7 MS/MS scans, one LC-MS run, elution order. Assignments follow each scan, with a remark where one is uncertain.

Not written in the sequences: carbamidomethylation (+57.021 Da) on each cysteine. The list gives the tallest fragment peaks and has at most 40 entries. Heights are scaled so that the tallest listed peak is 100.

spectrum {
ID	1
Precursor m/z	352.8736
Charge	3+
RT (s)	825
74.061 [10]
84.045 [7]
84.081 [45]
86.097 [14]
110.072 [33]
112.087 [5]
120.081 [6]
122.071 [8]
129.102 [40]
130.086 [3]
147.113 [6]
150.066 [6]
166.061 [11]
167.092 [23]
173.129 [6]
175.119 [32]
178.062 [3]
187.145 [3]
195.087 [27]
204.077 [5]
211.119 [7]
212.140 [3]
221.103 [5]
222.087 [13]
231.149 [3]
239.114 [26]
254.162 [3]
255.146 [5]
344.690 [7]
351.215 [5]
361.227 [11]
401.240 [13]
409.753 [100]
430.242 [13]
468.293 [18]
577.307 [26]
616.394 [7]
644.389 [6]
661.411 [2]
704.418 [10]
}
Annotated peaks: 409.75 y7++; 110.07 immonium H; 175.12 y1; 239.11 b2; 468.29 y4; 401.24 y7-NH3++; 361.23 y6++; 704.42 y6-NH3; 74.06 a1; 211.12 a2; 644.39 int(PPRPPV); 221.10 b2-H2O; 351.22 int(PPR); 112.09 immonium R-NH3; 254.16 int(PR)
Putative peptide: THPPRPPVR
Assignment confidence: 85%
Modifications: none
Share of listed intensity explained: 49%
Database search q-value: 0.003
Protein match: Uncharacterized protein (DPMN_102110, A0A9D4LJX8)
Position in protein: 943-951
Species: Dreissena polymorpha

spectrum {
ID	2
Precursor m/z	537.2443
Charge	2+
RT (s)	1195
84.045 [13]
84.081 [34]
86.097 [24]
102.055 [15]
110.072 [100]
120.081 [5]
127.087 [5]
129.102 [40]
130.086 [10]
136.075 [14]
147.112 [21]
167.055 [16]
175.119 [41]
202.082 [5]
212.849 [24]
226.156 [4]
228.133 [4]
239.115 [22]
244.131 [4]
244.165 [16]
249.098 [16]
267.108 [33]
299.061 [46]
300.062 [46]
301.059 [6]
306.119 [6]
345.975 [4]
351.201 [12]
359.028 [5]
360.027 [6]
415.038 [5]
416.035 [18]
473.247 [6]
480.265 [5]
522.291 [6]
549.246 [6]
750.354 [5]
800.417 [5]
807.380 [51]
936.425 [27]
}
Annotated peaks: 110.07 immonium H; 807.38 y7; 175.12 y1; 267.11 b2; 936.43 y8; 239.12 a2; 249.10 b2-H2O; 102.06 immonium E; 136.08 immonium Y; 84.05 immonium E-H2O; 549.25 y4-NH3; 306.12 b3-H2O; 750.35 y6
Putative peptide: HEGPSPMYR
Assignment confidence: 85%
Modifications: none
Share of listed intensity explained: 48%
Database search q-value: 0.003

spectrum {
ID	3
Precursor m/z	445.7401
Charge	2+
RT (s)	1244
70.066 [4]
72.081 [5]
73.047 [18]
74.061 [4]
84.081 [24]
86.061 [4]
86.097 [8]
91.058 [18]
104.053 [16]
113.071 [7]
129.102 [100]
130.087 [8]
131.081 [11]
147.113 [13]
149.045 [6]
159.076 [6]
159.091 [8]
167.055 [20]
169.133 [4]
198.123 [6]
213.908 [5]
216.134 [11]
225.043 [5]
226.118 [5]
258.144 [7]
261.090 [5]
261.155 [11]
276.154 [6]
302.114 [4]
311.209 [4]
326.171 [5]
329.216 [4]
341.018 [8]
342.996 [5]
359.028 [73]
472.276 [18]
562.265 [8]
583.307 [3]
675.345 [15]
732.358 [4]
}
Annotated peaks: 129.10 y1-H2O; 84.08 immonium K-NH3; 675.35 y5; 147.11 y1; 261.16 y2; 216.13 b2; 159.09 immonium W; 562.27 y4; 86.10 immonium L/I; 130.09 y1-NH3; 198.12 b2-H2O; 329.22 b3; 311.21 b3-H2O
Putative peptide: SKIDWNK
Assignment confidence: 55%

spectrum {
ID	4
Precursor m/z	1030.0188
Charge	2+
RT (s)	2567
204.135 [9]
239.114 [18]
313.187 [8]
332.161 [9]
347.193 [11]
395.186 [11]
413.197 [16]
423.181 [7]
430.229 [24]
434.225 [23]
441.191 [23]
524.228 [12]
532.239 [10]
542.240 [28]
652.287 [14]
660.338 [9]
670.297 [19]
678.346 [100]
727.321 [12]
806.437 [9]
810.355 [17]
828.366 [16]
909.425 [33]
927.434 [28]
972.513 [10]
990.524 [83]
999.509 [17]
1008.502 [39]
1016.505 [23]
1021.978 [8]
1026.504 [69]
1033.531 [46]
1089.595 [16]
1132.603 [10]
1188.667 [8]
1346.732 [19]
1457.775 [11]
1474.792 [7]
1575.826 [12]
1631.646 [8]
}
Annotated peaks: no ion series assigned
Putative peptide: unknown

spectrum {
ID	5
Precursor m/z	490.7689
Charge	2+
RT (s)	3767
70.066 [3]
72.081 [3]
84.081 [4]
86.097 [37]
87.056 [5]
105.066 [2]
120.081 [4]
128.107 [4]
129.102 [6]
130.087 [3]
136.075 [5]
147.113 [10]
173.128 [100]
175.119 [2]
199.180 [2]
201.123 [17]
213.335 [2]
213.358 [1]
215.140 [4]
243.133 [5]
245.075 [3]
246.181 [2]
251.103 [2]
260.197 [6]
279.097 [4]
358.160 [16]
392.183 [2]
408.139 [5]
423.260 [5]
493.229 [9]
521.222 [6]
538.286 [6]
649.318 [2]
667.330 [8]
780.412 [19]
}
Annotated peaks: 173.13 a2; 86.10 immonium L/I; 780.41 y6; 201.12 b2; 358.16 int(LED); 147.11 y1; 667.33 y5; 521.22 int(LEDY); 260.20 y2; 129.10 y1-H2O; 538.29 y4; 408.14 int(EDY); 423.26 y3; 243.13 int(LE); 136.08 immonium Y; 84.08 immonium K-NH3; 279.10 int(DY); 215.14 int(LE-CO); 130.09 y1-NH3; 245.08 int(ED); 392.18 int(DYI); 251.10 int(DY-CO); 649.32 y5-H2O
Putative peptide: SILEDYIK
Assignment confidence: 95%
Modifications: none
Share of listed intensity explained: 88%
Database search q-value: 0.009

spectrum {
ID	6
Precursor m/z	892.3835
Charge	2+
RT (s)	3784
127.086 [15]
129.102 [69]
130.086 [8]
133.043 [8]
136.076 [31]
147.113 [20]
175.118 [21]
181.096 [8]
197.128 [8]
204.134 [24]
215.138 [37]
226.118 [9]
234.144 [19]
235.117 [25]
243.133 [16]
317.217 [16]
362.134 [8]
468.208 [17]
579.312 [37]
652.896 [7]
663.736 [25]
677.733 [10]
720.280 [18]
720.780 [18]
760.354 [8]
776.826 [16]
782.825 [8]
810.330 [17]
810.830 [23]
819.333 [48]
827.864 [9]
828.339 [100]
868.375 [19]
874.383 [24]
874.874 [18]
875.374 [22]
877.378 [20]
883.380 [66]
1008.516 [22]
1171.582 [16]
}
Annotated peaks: no ion series assigned
Putative peptide: not identified

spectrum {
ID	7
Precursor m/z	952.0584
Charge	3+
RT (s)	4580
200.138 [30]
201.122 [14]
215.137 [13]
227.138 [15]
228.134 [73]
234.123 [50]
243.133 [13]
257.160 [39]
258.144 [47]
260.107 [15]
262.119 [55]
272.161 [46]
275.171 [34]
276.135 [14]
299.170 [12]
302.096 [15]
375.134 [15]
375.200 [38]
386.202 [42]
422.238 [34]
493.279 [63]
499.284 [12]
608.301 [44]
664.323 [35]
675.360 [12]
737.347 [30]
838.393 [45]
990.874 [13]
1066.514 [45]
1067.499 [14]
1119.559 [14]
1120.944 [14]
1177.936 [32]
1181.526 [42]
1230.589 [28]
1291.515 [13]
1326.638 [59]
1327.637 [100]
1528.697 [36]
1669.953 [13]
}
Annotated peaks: no ion series assigned
Putative peptide: unidentified

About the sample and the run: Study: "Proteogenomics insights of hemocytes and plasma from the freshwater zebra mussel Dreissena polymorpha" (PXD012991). Material from Dreissena polymorpha was analysed. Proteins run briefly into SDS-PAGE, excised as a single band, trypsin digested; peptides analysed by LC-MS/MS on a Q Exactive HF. The proteins had been digested by trypsin.